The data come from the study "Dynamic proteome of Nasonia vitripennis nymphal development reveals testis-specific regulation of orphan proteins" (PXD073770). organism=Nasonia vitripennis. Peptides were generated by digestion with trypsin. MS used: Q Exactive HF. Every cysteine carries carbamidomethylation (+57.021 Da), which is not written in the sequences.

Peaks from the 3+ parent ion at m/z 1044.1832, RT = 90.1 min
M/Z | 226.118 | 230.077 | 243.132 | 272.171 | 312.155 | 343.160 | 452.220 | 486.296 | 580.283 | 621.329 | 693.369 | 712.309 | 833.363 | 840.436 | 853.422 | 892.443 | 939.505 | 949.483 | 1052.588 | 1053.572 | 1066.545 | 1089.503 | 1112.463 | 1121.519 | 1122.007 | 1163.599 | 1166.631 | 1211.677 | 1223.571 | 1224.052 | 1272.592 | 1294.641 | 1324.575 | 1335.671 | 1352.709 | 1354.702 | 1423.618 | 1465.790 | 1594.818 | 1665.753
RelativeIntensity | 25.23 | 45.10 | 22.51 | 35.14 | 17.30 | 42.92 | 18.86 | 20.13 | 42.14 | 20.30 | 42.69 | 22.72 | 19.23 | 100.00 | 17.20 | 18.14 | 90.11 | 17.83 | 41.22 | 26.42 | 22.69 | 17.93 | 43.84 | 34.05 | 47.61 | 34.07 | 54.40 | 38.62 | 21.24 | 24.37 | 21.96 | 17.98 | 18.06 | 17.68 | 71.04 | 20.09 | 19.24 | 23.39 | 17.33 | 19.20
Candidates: {"EAAHLVNM[Oxidation]DDPDVLEIWNLVFIQYNR": "99%"}
Modifications: oxidation on M8; Theoretical neutral mass: 3129.5230 Da; Precursor error: +1.5 ppm; Bond coverage: 13 of 25; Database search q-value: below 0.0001; Protein match: Alanine--tRNA ligase (A0A7M7QGL2); Taxon: Nasonia vitripennis; Observed mass: 3129.528 Da
Peak assignments:
243.13  internal LE
312.16  internal PDV
452.22  y3
580.28  y4
621.33  b6
693.37  y5
712.31  b13(2+)
833.36  b15(2+)
840.44  y6
939.51  y7
1052.59  y8
1112.46  b10
1166.63  y9
1335.67  y10-NH3
1352.71  y10
1423.62  b13
1465.79  y11
1594.82  y12
1665.75  b15